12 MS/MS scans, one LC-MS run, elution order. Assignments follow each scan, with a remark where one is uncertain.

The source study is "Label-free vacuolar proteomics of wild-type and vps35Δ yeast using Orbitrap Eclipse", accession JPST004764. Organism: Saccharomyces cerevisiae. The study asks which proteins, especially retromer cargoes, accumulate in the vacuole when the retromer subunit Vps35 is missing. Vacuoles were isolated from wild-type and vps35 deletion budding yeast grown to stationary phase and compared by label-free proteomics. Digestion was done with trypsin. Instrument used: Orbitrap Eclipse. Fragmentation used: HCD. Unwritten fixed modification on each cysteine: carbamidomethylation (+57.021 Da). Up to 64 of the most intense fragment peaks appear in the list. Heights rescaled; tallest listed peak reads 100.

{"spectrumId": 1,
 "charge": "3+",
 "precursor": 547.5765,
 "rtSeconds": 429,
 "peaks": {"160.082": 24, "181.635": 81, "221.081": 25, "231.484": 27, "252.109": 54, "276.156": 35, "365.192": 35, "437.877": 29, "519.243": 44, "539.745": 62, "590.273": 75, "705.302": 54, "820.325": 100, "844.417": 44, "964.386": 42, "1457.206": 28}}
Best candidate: LNHPSQGSDDAQDEK
How sure: 99%
Observed mass: 1639.708 Da
Marked peaks: 820.33 -> y7; 590.27 -> y5; 705.30 -> y6; 252.11 -> internal NH; 519.24 -> y4; 964.39 -> y9; 276.16 -> y2; 365.19 -> b3

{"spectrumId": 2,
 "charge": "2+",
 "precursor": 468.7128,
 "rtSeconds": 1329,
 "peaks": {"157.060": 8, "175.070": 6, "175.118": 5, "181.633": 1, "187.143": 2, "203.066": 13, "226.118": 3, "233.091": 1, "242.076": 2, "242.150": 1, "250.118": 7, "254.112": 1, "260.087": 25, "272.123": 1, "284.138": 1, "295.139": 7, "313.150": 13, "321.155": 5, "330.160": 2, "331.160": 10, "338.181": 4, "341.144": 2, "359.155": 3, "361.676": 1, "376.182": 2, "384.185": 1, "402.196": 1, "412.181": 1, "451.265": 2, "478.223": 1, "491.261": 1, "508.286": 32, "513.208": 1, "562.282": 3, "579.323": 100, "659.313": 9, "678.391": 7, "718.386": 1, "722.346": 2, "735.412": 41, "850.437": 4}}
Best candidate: NYPWNDK
How sure: 75%
Could also be: something else (prob. 25%)
Observed mass: 935.411 Da
Marked peaks: 659.31 -> y5; 250.12 -> a2; 321.16 -> y5-H2O++; 359.16 -> y3-NH3; 376.18 -> y3; 330.16 -> y5++

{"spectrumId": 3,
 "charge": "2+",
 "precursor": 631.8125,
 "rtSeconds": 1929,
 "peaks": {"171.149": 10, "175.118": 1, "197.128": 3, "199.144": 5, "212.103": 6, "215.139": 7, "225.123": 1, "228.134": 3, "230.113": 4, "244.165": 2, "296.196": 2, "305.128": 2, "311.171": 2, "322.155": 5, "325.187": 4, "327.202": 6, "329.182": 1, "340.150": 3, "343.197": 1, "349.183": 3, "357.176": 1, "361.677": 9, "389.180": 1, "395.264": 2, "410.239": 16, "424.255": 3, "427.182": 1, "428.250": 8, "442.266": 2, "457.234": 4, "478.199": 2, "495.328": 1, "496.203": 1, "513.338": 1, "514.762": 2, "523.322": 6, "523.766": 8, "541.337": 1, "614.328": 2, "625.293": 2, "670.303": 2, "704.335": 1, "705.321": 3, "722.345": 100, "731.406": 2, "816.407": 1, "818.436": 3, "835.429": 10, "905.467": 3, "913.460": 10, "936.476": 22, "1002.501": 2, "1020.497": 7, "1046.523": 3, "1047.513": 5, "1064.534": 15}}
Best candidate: EIDSSVPFGSPK
How sure: 90%
Observed mass: 1261.610 Da
Marked peaks: 1020.50 -> y10; 215.14 -> a2; 340.15 -> b3-H2O; 905.47 -> y9; 818.44 -> y8; 244.17 -> y2; 731.41 -> y7; 614.33 -> y6-H2O; 225.12 -> b2-H2O; 427.18 -> b4-H2O
Apparently also in the isolation window: VVQTIPFESSR, 2+, precursor 631.84. Ions: 175.12 -> y1; 199.14 -> b2; 327.20 -> b3; 349.18 -> y3; 428.25 -> b4; 541.34 -> b5; 625.29 -> y5; 722.35 -> y6; 835.43 -> y7; 936.48 -> y8; 1064.53 -> y9

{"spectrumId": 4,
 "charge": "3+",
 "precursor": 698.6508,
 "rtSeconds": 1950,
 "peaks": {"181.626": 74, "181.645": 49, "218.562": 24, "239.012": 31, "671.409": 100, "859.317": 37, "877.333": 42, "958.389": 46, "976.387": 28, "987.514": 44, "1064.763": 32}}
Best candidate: FSHDSSESVMDSNPNLLSK
How sure: 60%
Could also be: something else (prob. 40%)
Observed mass: 2092.931 Da
Marked peaks: 671.41 -> y6; 958.39 -> b9-H2O; 987.51 -> y9; 877.33 -> b8; 859.32 -> b8-H2O; 976.39 -> b9

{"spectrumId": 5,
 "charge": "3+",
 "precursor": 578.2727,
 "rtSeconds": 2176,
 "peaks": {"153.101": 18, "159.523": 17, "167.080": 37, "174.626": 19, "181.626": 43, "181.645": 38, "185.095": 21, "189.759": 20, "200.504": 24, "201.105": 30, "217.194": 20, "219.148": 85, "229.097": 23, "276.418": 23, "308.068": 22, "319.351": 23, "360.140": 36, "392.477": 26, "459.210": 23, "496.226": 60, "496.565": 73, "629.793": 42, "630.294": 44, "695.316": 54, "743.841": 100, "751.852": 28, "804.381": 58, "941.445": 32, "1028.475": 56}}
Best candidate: VFPMMVSHNSVDVDR
How sure: 90%
Observed mass: 1731.796 Da
Marked peaks: 743.84 -> y13++; 219.15 -> a2; 804.38 -> y7; 1028.48 -> y9; 695.32 -> y12++; 630.29 -> y11++ isotope; 629.79 -> y11++; 360.14 -> internal PMM; 941.45 -> y8; 459.21 -> internal PMMV

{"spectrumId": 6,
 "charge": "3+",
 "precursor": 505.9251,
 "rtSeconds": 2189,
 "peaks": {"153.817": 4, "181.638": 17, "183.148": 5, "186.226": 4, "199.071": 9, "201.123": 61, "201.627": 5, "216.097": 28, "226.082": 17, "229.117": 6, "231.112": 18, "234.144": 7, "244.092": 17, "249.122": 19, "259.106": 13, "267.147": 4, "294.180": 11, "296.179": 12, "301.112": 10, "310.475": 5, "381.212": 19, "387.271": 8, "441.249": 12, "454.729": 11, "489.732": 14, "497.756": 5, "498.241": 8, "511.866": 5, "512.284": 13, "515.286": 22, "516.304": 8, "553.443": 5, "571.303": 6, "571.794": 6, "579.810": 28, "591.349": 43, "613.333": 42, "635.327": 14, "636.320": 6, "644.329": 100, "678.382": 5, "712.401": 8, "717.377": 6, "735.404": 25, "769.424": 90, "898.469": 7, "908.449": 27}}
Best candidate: DLEEERDLELVR
How sure: 90%
Observed mass: 1514.753 Da
Marked peaks: 644.33 -> y10++; 201.12 -> a2; 579.81 -> y9++; 515.29 -> y8++; 635.33 -> y10-H2O++; 387.27 -> y3; 229.12 -> b2
Apparently also in the isolation window: NEGVTAFFK, 2+, precursor 506.76. Ions: 244.09 -> b2; 294.18 -> y2; 301.11 -> b3; 441.25 -> y3; 512.28 -> y4; 613.33 -> y5; 712.40 -> y6; 769.42 -> y7; 898.47 -> y8

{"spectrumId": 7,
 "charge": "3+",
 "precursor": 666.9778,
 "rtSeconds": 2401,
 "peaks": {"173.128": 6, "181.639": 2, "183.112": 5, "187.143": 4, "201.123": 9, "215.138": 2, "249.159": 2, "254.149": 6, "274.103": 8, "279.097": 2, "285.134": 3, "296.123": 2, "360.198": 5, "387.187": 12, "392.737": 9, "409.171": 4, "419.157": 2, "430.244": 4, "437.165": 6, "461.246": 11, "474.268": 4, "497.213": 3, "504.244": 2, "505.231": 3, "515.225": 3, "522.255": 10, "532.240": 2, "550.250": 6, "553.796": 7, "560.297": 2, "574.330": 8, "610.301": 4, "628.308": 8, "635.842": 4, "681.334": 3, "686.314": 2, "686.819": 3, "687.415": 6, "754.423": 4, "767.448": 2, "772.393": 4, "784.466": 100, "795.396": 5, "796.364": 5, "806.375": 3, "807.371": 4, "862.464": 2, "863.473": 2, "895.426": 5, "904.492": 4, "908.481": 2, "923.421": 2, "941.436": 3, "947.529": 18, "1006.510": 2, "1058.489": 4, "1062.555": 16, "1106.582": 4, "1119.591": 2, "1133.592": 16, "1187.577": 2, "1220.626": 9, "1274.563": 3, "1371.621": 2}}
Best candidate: HFETIPSEYVDYHFSK
How sure: 90%
Observed mass: 1997.912 Da
Marked peaks: 628.31 -> b5; 796.36 -> y6; 895.43 -> y7; 610.30 -> b5-H2O; 1058.49 -> y8; 515.23 -> b4; 686.82 -> y11++ isotope; 941.44 -> b8; 1274.56 -> y10; 497.21 -> b4-H2O; 681.33 -> y5; 285.13 -> b2; 1371.62 -> y11; 686.31 -> y11++; 923.42 -> b8-H2O
Apparently also in the isolation window: TILDHPNIPWK, 2+, precursor 667.36. Ions: 215.14 -> b2; 430.24 -> y3; 754.42 -> y6; 904.49 -> b8; 1006.51 -> y8; 1119.59 -> y9

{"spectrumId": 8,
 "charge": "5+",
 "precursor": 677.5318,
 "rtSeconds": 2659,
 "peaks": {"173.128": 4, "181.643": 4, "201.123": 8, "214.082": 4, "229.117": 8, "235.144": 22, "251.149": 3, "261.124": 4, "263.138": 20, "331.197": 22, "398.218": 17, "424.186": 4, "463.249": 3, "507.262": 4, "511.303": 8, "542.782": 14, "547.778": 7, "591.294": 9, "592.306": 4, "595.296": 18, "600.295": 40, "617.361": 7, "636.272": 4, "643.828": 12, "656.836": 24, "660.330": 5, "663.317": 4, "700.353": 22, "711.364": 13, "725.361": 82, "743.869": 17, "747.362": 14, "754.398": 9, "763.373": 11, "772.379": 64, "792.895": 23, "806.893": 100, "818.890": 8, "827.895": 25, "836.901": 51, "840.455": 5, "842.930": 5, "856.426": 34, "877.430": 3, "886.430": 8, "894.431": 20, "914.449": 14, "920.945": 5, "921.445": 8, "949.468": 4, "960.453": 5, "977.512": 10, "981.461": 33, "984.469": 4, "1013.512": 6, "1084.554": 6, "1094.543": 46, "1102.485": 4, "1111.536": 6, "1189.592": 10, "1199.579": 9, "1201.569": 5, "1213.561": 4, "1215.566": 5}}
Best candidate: FLHITDIHPDPYYVEGSSIDAVCHTGKPSK
How sure: 99%
Observed mass: 3382.623 Da
Marked peaks: 806.89 -> b13++; 725.36 -> b12++; 772.38 -> y15++; 836.90 -> y16++; 600.30 -> y11++; 856.43 -> b14++; 827.90 -> y16-H2O++; 656.84 -> y12++; 700.35 -> y13++; 331.20 -> y3; 235.14 -> internal YV-CO; 263.14 -> internal YV; 398.22 -> b3; 743.87 -> y14++; 542.78 -> y10++; 914.45 -> y8; 643.83 -> b11++; 763.37 -> y15-H2O++; 977.51 -> b8; 1189.59 -> b10; 591.29 -> y17+++; 1199.58 -> y11; 921.45 -> b15++ isotope; 229.12 -> internal DI; 511.30 -> b4; 886.43 -> y17++; 201.12 -> internal SI; 617.36 -> y6; 1013.51 -> y9; 1084.55 -> y10; 840.46 -> b7; 920.95 -> b15++; 261.12 -> internal PY; 173.13 -> internal SI-CO; 424.19 -> internal PYY; 507.26 -> y9++; 251.15 -> internal LH

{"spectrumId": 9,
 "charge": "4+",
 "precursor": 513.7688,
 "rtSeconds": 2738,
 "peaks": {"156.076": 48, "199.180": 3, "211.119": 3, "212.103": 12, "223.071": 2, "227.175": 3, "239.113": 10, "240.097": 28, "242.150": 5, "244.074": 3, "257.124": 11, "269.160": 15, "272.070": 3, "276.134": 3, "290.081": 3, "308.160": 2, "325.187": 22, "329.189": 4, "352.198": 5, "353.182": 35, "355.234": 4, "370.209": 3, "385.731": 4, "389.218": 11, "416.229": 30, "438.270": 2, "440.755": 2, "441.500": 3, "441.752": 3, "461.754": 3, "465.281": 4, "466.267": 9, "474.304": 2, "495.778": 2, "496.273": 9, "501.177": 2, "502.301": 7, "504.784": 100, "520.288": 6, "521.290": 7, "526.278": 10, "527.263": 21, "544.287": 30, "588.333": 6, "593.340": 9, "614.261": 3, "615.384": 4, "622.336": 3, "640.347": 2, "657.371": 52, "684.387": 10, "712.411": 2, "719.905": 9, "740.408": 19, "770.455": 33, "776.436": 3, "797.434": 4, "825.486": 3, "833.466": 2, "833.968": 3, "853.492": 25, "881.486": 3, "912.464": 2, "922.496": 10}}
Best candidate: ECPNIAGFIKPHIDEALK
How sure: 90%
Observed mass: 2051.046 Da
Marked peaks: 922.50 -> y8; 684.39 -> y12++; 719.91 -> y13++; 588.33 -> y16+++; 441.75 -> y16++++ isotope; 441.50 -> y16++++; 272.07 -> b2-H2O; 461.75 -> y8++; 290.08 -> b2; 833.97 -> y15++ isotope; 614.26 -> b5; 501.18 -> b4; 833.47 -> y15++

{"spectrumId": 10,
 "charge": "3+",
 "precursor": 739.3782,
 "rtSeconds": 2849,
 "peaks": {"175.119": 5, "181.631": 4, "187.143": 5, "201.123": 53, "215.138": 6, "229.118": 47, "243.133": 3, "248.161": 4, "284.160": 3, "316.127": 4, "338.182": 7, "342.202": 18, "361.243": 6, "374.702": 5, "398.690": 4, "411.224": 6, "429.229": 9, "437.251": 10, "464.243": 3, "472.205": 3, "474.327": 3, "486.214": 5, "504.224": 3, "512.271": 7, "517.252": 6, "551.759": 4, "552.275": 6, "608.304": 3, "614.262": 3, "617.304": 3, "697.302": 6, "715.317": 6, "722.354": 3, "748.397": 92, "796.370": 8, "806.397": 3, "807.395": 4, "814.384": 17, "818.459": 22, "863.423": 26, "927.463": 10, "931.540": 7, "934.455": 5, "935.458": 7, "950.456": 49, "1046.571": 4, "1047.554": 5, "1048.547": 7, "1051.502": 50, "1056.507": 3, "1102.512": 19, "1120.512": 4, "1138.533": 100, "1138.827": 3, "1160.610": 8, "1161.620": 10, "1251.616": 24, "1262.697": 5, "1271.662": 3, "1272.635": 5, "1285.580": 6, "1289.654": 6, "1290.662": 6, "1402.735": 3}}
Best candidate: GHQYQTVIENDISQEILTK
How sure: 99%
Observed mass: 2215.113 Da
Marked peaks: 818.46 -> y7; 814.38 -> b7; 1161.62 -> y10 isotope; 927.46 -> b8; 1160.61 -> y10; 796.37 -> b7-H2O; 931.54 -> y8; 697.30 -> b6-H2O; 361.24 -> y3; 1285.58 -> b11; 715.32 -> b6; 1290.66 -> y11 isotope; 1289.65 -> y11; 486.21 -> b4; 1272.64 -> y11-NH3; 1046.57 -> y9; 398.69 -> b7-H2O++; 248.16 -> y2; 1271.66 -> y11-H2O; 474.33 -> y4; 614.26 -> b5; 1402.74 -> y12; 1056.51 -> b9; 464.24 -> b8++
Apparently also in the isolation window: DILSTSDPVDVYR, 2+, precursor 740.37. Ions: 175.12 -> y1; 229.12 -> b2; 338.18 -> y2; 342.20 -> b3; 437.25 -> y3; 552.28 -> y4; 748.40 -> y6; 863.42 -> y7; 950.46 -> y8; 1051.50 -> y9; 1138.53 -> y10; 1251.62 -> y11

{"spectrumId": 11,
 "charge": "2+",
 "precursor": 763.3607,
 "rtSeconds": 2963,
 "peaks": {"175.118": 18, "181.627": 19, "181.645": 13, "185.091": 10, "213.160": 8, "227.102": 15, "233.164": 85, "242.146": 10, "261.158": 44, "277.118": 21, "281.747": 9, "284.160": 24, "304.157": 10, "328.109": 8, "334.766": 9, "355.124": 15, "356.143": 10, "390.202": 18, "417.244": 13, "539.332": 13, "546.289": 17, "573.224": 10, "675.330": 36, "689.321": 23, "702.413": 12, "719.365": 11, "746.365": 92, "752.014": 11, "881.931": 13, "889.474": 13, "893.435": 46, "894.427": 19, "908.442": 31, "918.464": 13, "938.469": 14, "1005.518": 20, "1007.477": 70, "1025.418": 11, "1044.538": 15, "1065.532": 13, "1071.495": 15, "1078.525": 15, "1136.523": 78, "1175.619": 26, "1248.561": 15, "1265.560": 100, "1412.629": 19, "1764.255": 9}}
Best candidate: LFEENFAEEIER
How sure: 99%
Observed mass: 1524.707 Da
Marked peaks: 1265.56 -> y10; 746.37 -> y6; 233.16 -> a2; 1136.52 -> y9; 1007.48 -> y8; 893.44 -> y7; 261.16 -> b2; 675.33 -> y5; 277.12 -> internal FE; 1412.63 -> y11; 175.12 -> y1; 390.20 -> b3; 546.29 -> y4; 417.24 -> y3; 304.16 -> y2

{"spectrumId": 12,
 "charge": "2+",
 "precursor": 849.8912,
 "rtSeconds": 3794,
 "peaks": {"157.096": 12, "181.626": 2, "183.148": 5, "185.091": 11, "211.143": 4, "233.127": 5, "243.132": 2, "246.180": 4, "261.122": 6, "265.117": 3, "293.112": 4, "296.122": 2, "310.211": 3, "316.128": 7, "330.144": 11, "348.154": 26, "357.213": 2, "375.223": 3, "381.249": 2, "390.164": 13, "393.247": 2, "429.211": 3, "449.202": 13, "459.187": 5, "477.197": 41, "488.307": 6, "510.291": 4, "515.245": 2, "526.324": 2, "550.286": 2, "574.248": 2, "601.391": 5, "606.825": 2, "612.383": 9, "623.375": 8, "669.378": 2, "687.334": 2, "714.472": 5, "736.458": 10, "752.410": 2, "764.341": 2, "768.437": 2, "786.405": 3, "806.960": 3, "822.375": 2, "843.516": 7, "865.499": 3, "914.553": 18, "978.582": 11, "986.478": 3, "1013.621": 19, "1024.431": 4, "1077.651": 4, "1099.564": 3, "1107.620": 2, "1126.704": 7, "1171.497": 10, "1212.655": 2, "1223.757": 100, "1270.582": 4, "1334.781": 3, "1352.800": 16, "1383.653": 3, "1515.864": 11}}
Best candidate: WELVFSDEFNAEGR
How sure: 90%
Observed mass: 1697.768 Da
Marked peaks: 1171.50 -> y10; 316.13 -> b2; 1024.43 -> y9; 1270.58 -> y11; 429.21 -> b3; 1383.65 -> y12; 822.38 -> y7
Apparently also in the isolation window: SPYEPIVAELLLEVK, 2+, precursor 850.48. Ions: 185.09 -> b2; 246.18 -> y2; 348.15 -> b3; 375.22 -> y3; 477.20 -> b4; 488.31 -> y4; 574.25 -> b5; 601.39 -> y5; 687.33 -> b6; 714.47 -> y6; 786.41 -> b7; 843.52 -> y7; 914.55 -> y8; 986.48 -> b9; 1013.62 -> y9; 1099.56 -> b10; 1126.70 -> y10; 1212.66 -> b11; 1223.76 -> y11; 1352.80 -> y12; 1515.86 -> y13